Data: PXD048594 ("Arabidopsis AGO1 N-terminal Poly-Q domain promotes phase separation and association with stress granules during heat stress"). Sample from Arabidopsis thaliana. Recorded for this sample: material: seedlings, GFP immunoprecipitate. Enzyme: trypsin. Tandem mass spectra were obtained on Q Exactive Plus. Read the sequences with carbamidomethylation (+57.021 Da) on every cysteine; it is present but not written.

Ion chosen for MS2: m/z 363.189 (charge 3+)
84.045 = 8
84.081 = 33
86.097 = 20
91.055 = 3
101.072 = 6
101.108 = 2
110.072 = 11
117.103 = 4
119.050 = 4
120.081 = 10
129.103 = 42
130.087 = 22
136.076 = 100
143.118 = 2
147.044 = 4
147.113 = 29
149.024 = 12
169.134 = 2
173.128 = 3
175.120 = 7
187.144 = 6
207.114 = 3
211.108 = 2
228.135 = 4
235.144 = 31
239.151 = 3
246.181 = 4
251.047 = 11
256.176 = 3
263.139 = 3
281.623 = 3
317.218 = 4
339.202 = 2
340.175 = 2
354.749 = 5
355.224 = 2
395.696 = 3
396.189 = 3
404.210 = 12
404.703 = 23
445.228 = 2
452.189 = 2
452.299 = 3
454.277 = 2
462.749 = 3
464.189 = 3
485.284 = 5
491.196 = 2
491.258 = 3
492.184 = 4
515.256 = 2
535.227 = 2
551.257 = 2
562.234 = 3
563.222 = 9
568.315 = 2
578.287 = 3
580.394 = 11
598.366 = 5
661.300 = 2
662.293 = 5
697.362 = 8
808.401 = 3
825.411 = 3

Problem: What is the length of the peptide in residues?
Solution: 9 amino acid residues.

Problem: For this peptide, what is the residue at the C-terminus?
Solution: Lysine [K].

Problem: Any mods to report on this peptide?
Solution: None.

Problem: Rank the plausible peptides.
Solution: YVQENHAVK [0.99]

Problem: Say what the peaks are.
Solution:
  136.08 imm Y
  129.10 y1-H2O
  84.08 imm K-NH3
  235.14 a2
  147.11 y1
  404.70 y7-NH3²⁺
  130.09 y1-NH3
  404.21 y7-H2O²⁺
  110.07 imm H
  84.05 imm E-H2O
  697.36 y6
  101.07 imm Q
  317.22 y3
  246.18 y2
  228.14 internal VQ
  808.40 y7-NH3
  263.14 b2
  462.75 y8²⁺
  568.32 y5
  454.28 y4
  101.11 imm K
  452.19 internal ENHA